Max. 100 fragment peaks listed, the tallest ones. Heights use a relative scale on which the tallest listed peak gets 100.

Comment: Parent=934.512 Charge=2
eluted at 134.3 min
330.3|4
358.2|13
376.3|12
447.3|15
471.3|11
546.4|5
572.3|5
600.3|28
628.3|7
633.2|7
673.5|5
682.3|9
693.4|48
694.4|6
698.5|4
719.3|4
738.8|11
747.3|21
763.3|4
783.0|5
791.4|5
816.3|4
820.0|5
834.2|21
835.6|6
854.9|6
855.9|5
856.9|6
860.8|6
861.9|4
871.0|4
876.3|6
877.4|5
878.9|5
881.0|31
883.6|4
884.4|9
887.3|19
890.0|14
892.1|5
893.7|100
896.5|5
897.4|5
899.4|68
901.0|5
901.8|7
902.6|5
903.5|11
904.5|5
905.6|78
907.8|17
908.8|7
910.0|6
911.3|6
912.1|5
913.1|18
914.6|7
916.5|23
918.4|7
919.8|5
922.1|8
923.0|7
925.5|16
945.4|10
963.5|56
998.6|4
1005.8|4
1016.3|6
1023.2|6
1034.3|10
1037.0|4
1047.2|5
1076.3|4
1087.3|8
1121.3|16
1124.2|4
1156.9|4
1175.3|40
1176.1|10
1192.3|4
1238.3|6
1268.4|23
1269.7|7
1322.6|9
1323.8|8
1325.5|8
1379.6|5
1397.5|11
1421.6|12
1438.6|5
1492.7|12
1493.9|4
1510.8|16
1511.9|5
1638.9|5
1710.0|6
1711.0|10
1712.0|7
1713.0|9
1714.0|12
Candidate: [+229.1629]-QLEFSEPDFVAK[+229.1629]
Match probability: 99%
Mods: a TMT 6/10/11-plex tag on the N-terminus and a TMT 6/10/11-plex tag on K12 | Elemental formula: C81[13C]8H136N16[15N]2O25 | Theoretical neutral mass: 1867.0133 Da | Explained intensity: 35% | Bonds covered: 9 of 11 | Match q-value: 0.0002 | Protein: Uncharacterized protein C14orf119 (C14orf119, Q9NWQ9) | Location: 117-128 | Species: Homo sapiens | Neutral mass: 1867.009 Da | Order not fixed by the main ion series: S5-E6, P7-D8
What each peak is:
330.3,a1
358.2,b1
376.3,y1
447.3,y2
471.3,b2
546.4,y3
572.3,a3
600.3,b3
693.4,y4
694.4,y4 iso1
719.3,a4
747.3,b4
791.4,y5-NH3
905.6,y6
925.5,prec-H2O²⁺
945.4,b6-H2O
963.5,b6
1322.6,b9
1379.6,y10-H2O
1397.5,y10
1421.6,b10
1492.7,b11
1493.9,b11 iso1
1510.8,y11
1511.9,y11 iso1

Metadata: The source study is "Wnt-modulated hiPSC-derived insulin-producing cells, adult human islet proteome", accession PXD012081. Sample organism: Homo sapiens. Sample conditions: run type: fraction series; material: hiPSC-derived pancreatic endocrine cells and adult pancreatic islets (mixed in TMT pool); extract: basic pH reversed-phase peptide fraction. Enzymatic digestion was performed using trypsin. MS2 spectra: CID, acquired on Orbitrap Fusion. Fragments were measured at unit resolution, so match them within 0.5 m/z.